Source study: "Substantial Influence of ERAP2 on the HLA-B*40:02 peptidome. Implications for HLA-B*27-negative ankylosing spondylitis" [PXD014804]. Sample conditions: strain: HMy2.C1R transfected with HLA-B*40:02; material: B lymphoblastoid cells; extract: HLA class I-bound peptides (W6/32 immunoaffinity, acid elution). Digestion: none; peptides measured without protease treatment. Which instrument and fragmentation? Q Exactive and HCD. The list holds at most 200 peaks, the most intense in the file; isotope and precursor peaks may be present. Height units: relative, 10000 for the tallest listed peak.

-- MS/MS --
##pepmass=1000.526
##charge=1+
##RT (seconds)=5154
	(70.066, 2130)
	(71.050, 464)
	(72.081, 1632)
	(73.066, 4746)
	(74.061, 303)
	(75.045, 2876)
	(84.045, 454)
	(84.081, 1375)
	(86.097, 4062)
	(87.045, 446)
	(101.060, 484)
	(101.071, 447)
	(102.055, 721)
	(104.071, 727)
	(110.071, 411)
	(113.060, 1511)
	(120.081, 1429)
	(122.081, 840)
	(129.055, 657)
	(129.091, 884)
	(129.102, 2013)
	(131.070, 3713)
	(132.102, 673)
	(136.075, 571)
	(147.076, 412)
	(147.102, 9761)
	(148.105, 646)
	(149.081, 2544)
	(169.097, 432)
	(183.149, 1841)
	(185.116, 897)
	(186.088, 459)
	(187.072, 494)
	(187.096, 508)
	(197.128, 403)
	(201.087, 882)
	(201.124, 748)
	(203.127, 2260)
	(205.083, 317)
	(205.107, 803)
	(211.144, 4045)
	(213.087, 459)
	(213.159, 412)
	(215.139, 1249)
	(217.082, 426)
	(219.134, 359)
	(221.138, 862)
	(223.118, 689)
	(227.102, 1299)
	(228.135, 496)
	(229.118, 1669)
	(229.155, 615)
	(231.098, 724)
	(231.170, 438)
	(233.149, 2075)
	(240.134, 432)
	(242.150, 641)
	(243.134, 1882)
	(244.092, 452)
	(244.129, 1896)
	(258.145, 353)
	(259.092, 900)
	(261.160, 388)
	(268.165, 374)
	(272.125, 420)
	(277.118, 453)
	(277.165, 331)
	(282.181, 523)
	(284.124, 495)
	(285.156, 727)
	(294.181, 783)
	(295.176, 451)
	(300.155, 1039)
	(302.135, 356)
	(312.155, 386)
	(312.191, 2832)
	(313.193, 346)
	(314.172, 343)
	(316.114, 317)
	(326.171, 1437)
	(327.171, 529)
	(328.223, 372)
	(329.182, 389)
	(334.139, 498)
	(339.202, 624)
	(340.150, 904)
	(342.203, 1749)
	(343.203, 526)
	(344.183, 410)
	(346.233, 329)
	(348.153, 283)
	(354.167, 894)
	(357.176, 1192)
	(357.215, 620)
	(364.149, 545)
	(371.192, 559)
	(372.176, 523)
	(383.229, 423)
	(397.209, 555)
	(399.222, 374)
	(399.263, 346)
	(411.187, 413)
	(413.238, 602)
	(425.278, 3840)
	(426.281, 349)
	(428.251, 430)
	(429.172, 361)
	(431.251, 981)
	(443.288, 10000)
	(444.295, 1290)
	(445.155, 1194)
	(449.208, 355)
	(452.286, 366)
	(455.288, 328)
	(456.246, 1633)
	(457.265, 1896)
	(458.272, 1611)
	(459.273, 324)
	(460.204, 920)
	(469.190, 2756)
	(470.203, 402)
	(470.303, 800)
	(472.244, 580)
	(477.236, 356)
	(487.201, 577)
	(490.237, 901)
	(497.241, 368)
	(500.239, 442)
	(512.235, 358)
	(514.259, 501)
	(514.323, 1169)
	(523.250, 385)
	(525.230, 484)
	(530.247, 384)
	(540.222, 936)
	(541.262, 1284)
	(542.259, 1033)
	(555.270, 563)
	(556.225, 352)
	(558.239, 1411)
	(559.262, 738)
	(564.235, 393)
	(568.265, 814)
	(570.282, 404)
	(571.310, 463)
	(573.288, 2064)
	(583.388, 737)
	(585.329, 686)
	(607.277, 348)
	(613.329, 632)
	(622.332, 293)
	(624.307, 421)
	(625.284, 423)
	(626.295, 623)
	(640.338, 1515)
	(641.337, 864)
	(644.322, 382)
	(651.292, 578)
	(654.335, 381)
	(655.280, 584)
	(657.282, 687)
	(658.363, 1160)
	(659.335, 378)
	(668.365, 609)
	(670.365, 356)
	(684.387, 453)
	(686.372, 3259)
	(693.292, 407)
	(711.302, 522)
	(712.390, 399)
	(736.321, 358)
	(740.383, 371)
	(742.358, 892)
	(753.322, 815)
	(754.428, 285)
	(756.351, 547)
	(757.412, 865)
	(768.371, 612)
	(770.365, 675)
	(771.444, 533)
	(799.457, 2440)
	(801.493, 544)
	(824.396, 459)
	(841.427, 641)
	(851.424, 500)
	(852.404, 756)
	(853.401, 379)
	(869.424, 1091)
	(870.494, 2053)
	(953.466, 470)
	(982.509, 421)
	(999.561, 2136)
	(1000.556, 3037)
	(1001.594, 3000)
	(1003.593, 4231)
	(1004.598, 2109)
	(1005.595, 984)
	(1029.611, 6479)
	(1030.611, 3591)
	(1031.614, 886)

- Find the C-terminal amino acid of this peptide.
  Leucine or isoleucine, L/I.

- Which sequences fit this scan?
  EELDAPLTL (fairly high, 90%)

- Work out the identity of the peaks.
  132.102 y1 | 233.149 y2 | 346.233 y3 | 443.288 y4 | 514.323 y5 | 259.092 b2 | 372.176 b3 | 487.201 b4 | 558.239 b5 | 768.371 b7 | 869.424 b8 | 215.139 y2-18 | 328.223 y3-18 | 425.278 y4-18 | 469.190 b4-18 | 102.055 a1 | 231.098 a2 | 344.183 a3 | 530.247 a5 | 740.383 a7 | 841.427 a8 | 982.509 prec-18 | 282.181 int(APL) | 284.124 int(DAP) | 294.181 int(PLT-18) | 300.155 int(LDA) | 312.191 int(PLT) | 383.229 int(APLT) | 397.209 int(LDAP) | 70.066 immonium P | 74.061 immonium T | 84.045 immonium E-18 | 86.097 immonium L/I | 313.193 int(PLT) iso1 | 426.281 y4-18 iso1 | 444.295 y4 iso1

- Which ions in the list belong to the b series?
  b2, b3, b4, b5, b7 and b8.